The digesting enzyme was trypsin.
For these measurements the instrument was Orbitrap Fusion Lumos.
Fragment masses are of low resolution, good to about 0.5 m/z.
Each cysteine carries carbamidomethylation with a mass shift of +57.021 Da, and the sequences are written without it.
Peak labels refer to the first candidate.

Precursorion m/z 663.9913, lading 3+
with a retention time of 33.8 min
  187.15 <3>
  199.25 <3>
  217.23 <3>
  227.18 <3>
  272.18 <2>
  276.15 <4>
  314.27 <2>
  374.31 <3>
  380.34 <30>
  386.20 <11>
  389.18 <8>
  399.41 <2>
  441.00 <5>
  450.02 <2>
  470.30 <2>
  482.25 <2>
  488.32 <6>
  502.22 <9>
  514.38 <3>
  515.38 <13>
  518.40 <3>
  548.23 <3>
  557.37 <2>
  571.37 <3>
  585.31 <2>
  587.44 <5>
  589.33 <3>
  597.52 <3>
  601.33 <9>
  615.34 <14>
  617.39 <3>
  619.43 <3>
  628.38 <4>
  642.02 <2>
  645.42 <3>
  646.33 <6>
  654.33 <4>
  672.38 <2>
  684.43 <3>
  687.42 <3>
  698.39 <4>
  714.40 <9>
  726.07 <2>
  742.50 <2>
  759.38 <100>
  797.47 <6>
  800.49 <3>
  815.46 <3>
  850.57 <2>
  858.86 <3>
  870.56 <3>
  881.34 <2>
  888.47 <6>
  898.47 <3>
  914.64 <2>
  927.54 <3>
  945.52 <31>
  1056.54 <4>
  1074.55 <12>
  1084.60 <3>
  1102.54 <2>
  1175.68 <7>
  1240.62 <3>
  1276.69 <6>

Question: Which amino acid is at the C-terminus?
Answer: Arginine, written R.

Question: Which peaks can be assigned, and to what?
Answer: {"199.25": "a2", "227.18": "b2", "272.18": "y2", "380.34": "y7^2+", "386.20": "y4", "502.22": "b4", "515.38": "y5", "615.34": "b5", "714.40": "b6", "759.38": "y7", "797.47": "b7-18", "815.46": "b7", "888.47": "y8", "898.47": "b8-18", "945.52": "y9", "1056.54": "y10-18", "1074.55": "y10", "1084.60": "b10-18", "1102.54": "b10", "1175.68": "y11", "1276.69": "y12"}

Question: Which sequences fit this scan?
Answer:
#1 IICDIVTTEGEPFEGGPR | 0.99